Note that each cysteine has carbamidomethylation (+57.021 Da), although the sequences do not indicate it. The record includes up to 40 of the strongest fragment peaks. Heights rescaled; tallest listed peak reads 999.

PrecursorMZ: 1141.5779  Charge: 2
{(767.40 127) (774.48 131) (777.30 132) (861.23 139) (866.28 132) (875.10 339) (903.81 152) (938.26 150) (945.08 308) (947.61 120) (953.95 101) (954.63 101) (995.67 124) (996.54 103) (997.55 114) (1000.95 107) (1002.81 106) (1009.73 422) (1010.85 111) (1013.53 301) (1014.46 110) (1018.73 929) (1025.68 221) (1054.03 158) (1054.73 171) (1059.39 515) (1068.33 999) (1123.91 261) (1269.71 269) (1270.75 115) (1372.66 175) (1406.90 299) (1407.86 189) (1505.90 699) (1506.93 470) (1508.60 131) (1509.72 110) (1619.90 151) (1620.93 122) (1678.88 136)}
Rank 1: LFEITGLK(+8.01)DLMHVNEGTEVE
Conf.: firm
Runners-up: none in contention
Elemental formula: C94[13C]6H160N22[15N]2O34S
Share of listed intensity explained: 62%
Backbone bonds with an ion: 11 of 19
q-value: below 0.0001
Protein match: Anti-sigma-B factor antagonist (rsbV, P66837)
Taxon: Staphylococcus aureus
Neutral mass: 2281.141 Da
Order not fixed by the main ion series: L1-T5, G6-L7, L10-M11, G16-E18
Peaks accounted for:
| m/z | ion |
|---|---|
| 774.48 | b7 |
| 777.30 | y7 |
| 875.10 | b15²⁺ |
| 997.55 | a9 |
| 1013.53 | y9 |
| 1014.46 | y9+i |
| 1018.73 | b18²⁺ |
| 1025.68 | b9 |
| 1068.33 | b19²⁺ |
| 1269.71 | b11 |
| 1270.75 | b11+i |
| 1372.66 | y12 |
| 1406.90 | b12 |
| 1407.86 | b12+i |
| 1505.90 | b13 |
| 1506.93 | b13+i |
| 1619.90 | b14 |
| 1620.93 | b14+i |
| 1678.88 | y15 |

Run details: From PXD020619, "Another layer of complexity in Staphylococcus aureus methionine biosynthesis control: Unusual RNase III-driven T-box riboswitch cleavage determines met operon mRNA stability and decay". Derived from Staphylococcus aureus subsp. aureus str. Newman. The enzyme used for digestion was trypsin. The fragmentation method was CID. Low-resolution MS/MS; allow 0.5 m/z on fragment masses.